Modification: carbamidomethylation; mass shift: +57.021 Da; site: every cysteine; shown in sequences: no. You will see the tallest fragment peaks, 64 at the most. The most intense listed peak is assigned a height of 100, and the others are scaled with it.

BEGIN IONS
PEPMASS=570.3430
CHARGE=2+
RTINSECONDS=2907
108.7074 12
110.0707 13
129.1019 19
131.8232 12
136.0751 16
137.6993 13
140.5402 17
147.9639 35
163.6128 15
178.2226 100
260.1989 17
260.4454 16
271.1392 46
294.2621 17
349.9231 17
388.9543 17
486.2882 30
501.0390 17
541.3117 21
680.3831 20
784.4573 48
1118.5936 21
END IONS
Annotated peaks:
y2 +IK: 260.1989
y4 +PE: 486.2882
y7 +GQI: 784.4573
b4: 541.3117
y1-H2O: 129.1019
Putative peptide: LK[GG]GQIPEIK
Certainty: 99%
Modified residues: a diglycine remnant of ubiquitin on K2
Formula: C51H90N14O15
Monoisotopic mass: 1138.6710 Da
Precursor error: +0.4 ppm
Intensity explained: 25%
Bond coverage: 4 of 8
Protein match: Prefoldin subunit 3 (VBP1, P61758)
Taxon: Homo sapiens
Measured neutral mass: 1138.671 Da
Stretches of unproven order: L1-K2, G3-Q4, P6-E7, I8-K9

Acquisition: The sample is from Homo sapiens. Conditions of this sample: strain: HEK293T; material: cells; extract: K-ε-GG ubiquitin remnant peptide enrichment. Peptides were generated by digestion with trypsin. The spectra come from Orbitrap Fusion Lumos, and fragmentation was by HCD.